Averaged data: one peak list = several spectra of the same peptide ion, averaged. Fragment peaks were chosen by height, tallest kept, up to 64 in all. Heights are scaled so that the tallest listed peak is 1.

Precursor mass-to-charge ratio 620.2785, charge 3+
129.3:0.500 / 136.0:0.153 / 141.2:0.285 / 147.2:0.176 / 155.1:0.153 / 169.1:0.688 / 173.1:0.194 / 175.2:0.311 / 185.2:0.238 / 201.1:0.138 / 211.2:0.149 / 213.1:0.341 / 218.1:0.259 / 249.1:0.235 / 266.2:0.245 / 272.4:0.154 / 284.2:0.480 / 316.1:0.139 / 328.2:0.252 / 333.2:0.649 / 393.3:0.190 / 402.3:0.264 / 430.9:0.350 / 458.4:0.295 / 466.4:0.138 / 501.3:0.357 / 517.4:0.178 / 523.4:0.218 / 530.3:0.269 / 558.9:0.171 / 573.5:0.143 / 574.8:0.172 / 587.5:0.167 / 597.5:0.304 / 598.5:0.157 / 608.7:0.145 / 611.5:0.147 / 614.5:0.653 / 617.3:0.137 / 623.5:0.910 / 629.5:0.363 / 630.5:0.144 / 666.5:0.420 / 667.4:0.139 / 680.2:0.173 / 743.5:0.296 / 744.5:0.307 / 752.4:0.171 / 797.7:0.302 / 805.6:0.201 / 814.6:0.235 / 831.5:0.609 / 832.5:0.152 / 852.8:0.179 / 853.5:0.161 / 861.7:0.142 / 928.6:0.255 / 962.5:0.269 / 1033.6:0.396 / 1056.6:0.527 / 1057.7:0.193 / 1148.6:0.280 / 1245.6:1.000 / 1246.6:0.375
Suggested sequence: C(+57.02)GDPAIPDAMSDVHAFR, probability 99%
Molecular formula: C78H119N23O26S2 | Calculated monoisotopic mass: 1857.8138 Da | Explained intensity: 41% | Order taken from the database: C1-G2, P4-A5, A15-F16
Fragment assignments:
129.3:0.500 = unassigned / 136.0:0.153 = unassigned / 141.2:0.285 = unassigned / 147.2:0.176 = unassigned / 155.1:0.153 = unassigned / 169.1:0.688 = unassigned / 173.1:0.194 = unassigned / 175.2:0.311 = y1 / 185.2:0.238 = unassigned / 201.1:0.138 = unassigned / 211.2:0.149 = unassigned / 213.1:0.341 = unassigned / 218.1:0.259 = b2 / 249.1:0.235 = unassigned / 266.2:0.245 = unassigned / 272.4:0.154 = unassigned / 284.2:0.480 = unassigned / 316.1:0.139 = unassigned / 328.2:0.252 = unassigned / 333.2:0.649 = b3 / 393.3:0.190 = y3 / 402.3:0.264 = unassigned / 430.9:0.350 = unassigned / 458.4:0.295 = unassigned / 466.4:0.138 = unassigned / 501.3:0.357 = b5 / 517.4:0.178 = y9(2+) / 523.4:0.218 = unassigned / 530.3:0.269 = y4 / 558.9:0.171 = unassigned / 573.5:0.143 = unassigned / 574.8:0.172 = y10(2+) / 587.5:0.167 = unassigned / 597.5:0.304 = unassigned / 598.5:0.157 = unassigned / 608.7:0.145 = unassigned / 611.5:0.147 = y5-H2O / 614.5:0.653 = unassigned / 617.3:0.137 = unassigned / 623.5:0.910 = y11(2+) / 629.5:0.363 = y5 / 630.5:0.144 = y5 M+1 / 666.5:0.420 = unassigned / 667.4:0.139 = unassigned / 680.2:0.173 = y12(2+) / 743.5:0.296 = unassigned / 744.5:0.307 = y6 / 752.4:0.171 = unassigned / 797.7:0.302 = unassigned / 805.6:0.201 = unassigned / 814.6:0.235 = unassigned / 831.5:0.609 = y7 / 832.5:0.152 = y7 M+1 / 852.8:0.179 = unassigned / 853.5:0.161 = unassigned / 861.7:0.142 = unassigned / 928.6:0.255 = unassigned / 962.5:0.269 = y8 / 1033.6:0.396 = y9 / 1056.6:0.527 = unassigned / 1057.7:0.193 = unassigned / 1148.6:0.280 = y10 / 1245.6:1.000 = y11 / 1246.6:0.375 = y11 M+1

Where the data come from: Taxonomy: Zea mays. Tandem mass spectra were obtained by HCD. Fragment m/z values are accurate only to about 0.5.